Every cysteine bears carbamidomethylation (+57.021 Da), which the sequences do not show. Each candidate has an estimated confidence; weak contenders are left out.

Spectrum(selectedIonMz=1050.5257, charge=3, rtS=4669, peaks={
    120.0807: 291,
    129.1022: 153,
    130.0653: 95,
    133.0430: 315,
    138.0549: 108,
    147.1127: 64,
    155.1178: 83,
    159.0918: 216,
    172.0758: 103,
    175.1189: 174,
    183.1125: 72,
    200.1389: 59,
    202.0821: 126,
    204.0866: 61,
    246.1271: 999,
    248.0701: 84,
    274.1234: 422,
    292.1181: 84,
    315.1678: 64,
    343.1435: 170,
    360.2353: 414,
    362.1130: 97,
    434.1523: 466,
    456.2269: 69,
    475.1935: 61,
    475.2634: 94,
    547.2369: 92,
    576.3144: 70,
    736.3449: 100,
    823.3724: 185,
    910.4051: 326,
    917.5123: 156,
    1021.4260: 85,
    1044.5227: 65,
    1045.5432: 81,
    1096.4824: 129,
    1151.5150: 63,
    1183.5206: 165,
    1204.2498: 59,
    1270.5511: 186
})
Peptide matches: no peptide assigned
Precursor neutral mass: 3148.555 Da

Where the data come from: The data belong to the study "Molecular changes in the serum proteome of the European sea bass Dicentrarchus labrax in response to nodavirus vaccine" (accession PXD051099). The sample analysed here came from Dicentrarchus labrax. The sample: material: blood serum. The proteins had been digested by trypsin. Mass spectrometer used: Orbitrap Exploris 480.